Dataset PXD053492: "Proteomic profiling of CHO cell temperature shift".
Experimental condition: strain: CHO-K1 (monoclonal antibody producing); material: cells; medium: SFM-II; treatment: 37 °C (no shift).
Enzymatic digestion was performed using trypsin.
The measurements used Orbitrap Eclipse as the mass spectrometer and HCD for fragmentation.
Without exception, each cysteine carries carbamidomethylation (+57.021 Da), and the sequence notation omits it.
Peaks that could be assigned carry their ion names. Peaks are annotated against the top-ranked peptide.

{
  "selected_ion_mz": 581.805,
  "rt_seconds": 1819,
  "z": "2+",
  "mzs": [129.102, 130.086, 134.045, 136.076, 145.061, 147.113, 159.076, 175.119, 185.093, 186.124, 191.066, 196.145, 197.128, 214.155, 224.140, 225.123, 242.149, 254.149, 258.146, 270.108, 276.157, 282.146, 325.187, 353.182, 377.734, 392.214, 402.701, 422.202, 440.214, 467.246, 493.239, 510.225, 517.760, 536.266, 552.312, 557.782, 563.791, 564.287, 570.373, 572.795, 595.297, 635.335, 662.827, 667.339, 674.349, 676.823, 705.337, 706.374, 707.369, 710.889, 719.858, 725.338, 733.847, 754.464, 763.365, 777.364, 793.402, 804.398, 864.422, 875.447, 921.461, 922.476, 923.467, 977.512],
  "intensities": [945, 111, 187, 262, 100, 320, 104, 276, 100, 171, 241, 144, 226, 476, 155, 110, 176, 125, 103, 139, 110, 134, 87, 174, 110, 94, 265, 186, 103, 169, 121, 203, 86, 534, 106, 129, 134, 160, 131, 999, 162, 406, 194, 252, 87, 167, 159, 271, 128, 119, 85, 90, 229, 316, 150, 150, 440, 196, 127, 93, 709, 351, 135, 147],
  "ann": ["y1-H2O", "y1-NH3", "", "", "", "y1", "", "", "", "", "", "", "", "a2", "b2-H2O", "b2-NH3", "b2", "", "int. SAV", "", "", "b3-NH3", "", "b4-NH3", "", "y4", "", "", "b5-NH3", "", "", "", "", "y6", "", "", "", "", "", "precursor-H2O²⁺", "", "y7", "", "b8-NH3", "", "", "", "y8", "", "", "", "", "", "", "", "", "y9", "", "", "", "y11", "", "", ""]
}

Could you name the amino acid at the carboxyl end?
Lysine, written K.

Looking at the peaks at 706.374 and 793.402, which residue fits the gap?
The distance between the peaks is 87.028, which fits the residue mass of serine (S), 87.032.

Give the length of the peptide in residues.
It has 13 residues.

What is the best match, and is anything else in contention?
QLGASAVGSSSAK (confidence 99%)

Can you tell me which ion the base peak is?
m/z 572.795, ion precursor-H2O²⁺, the whole peptide after loss of water.